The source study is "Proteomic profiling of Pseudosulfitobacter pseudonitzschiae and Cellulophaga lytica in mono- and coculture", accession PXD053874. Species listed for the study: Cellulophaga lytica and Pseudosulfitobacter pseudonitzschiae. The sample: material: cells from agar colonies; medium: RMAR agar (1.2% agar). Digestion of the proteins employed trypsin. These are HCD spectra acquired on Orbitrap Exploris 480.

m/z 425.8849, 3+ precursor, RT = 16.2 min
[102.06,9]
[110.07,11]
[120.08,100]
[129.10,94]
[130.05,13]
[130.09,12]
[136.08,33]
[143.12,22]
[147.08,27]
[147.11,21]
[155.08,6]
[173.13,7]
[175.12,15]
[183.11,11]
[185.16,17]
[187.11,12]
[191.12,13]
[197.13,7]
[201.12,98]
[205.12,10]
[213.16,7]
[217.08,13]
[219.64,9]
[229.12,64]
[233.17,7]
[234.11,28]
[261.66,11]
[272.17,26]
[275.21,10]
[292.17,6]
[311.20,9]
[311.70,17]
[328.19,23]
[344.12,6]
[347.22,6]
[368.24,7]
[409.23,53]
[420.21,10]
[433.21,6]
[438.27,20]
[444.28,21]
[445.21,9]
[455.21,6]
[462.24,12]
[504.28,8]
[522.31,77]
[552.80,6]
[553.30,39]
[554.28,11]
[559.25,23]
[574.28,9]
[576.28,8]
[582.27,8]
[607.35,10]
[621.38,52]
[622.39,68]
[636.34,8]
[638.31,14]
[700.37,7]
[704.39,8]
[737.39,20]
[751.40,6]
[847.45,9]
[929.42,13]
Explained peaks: y1 +K 147.11 | y2 +K 275.21 | y3 +Y 438.27 | y3^2 219.64 | y4 +D 553.30 | y5 +F 700.37 | y7 +DN 929.42 | y9^2 +AF 574.28 | b4 462.24 | b5 +N 576.28 | y1-H2O 129.10 | y1-NH3 130.09 | b2-NH3 183.11 | b4-NH3 445.21 | b5-NH3 559.25 | precursor-NH3^3 420.21 | Imm-F 120.08 | Imm-Y 136.08
Match: KAFDNFDYKK
Match confidence: almost certain, 99%
Mods: none
Calculated mass: 1274.6295 Da
Error: +2.6 ppm
Matched intensity: 33%
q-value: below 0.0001
Protein match: DNA-3-methyladenine glycosylase I (Celly_0894, F0RDH8)
Taxon: Cellulophaga lytica
Probable second peptide in the scan: DLVIHPR, 2+, precursor 425.25. Ions: y1 175.12 | b2 229.12 | y2 272.17 | b3 328.19 | y3 409.23 | y4 522.31 | y5 621.38